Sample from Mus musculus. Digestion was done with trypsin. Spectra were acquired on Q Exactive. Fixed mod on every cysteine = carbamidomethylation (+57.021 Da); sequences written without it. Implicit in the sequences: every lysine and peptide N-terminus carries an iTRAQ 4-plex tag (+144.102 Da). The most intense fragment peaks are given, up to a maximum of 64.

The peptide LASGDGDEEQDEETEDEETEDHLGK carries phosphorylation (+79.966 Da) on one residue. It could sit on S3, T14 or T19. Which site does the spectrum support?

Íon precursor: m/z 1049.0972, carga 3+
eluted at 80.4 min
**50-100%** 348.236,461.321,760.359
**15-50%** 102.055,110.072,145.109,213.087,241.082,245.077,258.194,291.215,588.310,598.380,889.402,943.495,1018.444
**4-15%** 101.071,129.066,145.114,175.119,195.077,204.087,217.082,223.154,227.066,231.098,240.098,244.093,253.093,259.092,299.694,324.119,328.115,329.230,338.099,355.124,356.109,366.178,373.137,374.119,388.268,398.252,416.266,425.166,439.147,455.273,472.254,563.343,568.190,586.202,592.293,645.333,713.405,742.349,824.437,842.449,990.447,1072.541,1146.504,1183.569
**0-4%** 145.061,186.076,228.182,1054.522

The modified site is T14, giving LASGDGDEEQDEET[Phospho]EDEETEDHLGK. The ion evidence from y7 2+ at 472.254, y7 at 943.495 and y8 at 1072.541 matches a modified T14 and not a modification on T19. T14 accounts for b5 at 588.310, b7 at 760.359 and b8 at 889.402, which S3 cannot do.

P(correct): 98%
Fragment matches: y1 (291.215) | y2 (348.236) | y3 (461.321) | y4 (598.380) | y4 2+ (299.694) | y5 (713.405) | y6 (842.449) | y7 (943.495) | y7 2+ (472.254) | y8 (1072.541) | b1 (258.194) | b2 (329.230) | b3 (416.266) | b5 (588.310) | b6 (645.333) | b7 (760.359) | b8 (889.402) | b9 (1018.444) | b10 (1146.504) | y6-H2O (824.437) | y8-H2O (1054.522) | y9-H2O (1183.569) | y9-H2O 2+ (592.293) | b3-H2O (398.252) | b4-H2O (455.273) | b7-H2O (742.349) | a3 (388.268) | a9 (990.447) | int(SG) (145.061) | int(ET-H2O) (213.087) | int(DE-CO) (217.082) | int(DE-H2O) (227.066) | int(ET) (231.098) | int(EE-H2O) (241.082) | int(QD) (244.093) | int(DE) (245.077) | int(DH) (253.093) | int(EE) (259.092) | int(EQD-H2O) (355.124) | int(DEE-H2O) (356.109) | int(DHL) (366.178) | int(EQD) (373.137) | int(DEE) (374.119) | imm(Q) (101.071) | imm(E) (102.055) | imm(H) (110.072) | intact tag (145.109)